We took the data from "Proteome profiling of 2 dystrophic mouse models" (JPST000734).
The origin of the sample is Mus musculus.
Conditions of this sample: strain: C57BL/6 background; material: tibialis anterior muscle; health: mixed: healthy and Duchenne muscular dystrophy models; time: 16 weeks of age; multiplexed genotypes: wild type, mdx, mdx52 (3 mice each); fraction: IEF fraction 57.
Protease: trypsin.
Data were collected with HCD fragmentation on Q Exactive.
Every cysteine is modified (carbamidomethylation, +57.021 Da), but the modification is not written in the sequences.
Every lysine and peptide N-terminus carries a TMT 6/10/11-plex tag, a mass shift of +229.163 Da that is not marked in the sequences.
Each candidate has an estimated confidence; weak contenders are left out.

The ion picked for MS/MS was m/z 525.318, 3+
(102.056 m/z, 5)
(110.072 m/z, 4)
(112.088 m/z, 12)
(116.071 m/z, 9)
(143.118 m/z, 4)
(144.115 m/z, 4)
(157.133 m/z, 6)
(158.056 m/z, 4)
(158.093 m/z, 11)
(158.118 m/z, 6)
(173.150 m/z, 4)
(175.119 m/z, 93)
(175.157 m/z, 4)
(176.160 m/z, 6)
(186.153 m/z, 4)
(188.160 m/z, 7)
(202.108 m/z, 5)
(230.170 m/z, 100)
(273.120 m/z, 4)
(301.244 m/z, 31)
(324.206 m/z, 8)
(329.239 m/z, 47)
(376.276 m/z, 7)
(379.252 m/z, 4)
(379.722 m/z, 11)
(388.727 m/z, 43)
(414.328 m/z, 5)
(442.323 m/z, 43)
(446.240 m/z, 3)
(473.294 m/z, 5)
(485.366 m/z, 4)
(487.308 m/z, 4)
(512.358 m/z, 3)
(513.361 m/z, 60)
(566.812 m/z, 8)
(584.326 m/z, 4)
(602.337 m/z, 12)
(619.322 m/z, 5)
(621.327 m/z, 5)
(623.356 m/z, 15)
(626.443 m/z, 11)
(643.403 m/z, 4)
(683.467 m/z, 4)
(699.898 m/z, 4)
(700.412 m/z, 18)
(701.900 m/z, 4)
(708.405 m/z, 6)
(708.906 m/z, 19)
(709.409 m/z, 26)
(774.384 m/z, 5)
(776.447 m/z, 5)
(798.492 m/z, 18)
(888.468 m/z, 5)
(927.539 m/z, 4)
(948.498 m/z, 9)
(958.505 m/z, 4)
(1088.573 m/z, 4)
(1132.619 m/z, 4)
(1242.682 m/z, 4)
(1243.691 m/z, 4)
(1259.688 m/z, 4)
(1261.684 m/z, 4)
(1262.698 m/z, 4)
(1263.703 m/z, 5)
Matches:
  VLAIGDEKDR (99%)
Modifications: only the fixed ones
Calculated mass: 1572.9241 Da
Explained intensity: 75%
Bonds covered: 8 of 9
Residues the ladder does not order: K8-D9
Peaks accounted for:
  175.12 y1 +R
  324.21 y3²⁺ +KD
  776.45 y4 +E
  388.73 y4²⁺
  446.24 y5²⁺ +D
  948.50 y6 +G
  1132.62 y8 +AI
  566.81 y8²⁺
  623.36 y9²⁺ +L
  329.24 b1 +V
  442.32 b2 +L
  513.36 b3 +A
  626.44 b4 +I
  683.47 b5 +G
  798.49 b6 +D
  927.54 b7 +E
  700.41 b9²⁺ +KD
  158.09 y1-NH3
  273.12 y2-NH3
  379.72 y4-H2O²⁺
  301.24 a1
  414.33 a2
  485.37 a3
  473.29 internal KD
  487.31 internal EK
  584.33 internal DEK-H2O
  602.34 internal DEK
  102.06 immonium E
  112.09 immonium R-NH3
  230.17 whole tag